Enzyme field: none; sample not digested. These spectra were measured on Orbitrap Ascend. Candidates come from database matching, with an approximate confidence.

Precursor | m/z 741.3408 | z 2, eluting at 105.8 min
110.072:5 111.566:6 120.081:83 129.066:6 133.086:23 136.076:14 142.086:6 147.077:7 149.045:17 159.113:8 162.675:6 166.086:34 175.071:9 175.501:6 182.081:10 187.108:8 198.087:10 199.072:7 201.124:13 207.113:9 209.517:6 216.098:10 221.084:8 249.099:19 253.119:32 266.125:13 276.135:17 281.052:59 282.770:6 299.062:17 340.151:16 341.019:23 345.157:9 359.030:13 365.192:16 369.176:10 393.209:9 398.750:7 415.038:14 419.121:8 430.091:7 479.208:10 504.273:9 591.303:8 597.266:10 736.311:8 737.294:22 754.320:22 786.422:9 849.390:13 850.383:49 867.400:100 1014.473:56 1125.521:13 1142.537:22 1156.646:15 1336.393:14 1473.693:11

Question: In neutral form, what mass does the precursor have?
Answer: That works out to 1480.667 Da: (m/z − 1.00728) × 2.

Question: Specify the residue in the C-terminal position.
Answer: Phenylalanine, symbol F.

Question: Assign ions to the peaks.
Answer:
- immonium H, 110.072
- immonium F, 120.081
- internal SS-CO, 147.077
- y1, 166.086
- internal SS, 175.071
- internal QS-H2O, 198.087
- internal QS, 216.098
- b2-NH3, 249.099
- y2, 253.119
- b2, 266.125
- internal FQ, 276.135
- y3, 340.151
- b3, 365.192
- b4-NH3, 479.208
- y5-H2O, 597.266
- b6-H2O, 736.311
- b6-NH3, 737.294
- b6, 754.320
- b7-H2O, 849.390
- b7-NH3, 850.383
- b7, 867.400
- b8, 1014.473
- b9, 1142.537

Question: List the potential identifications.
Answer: {"QHVMEELFQSSF": "99%"}

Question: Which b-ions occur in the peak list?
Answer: b2, b3, b6, b7, b8 and b9.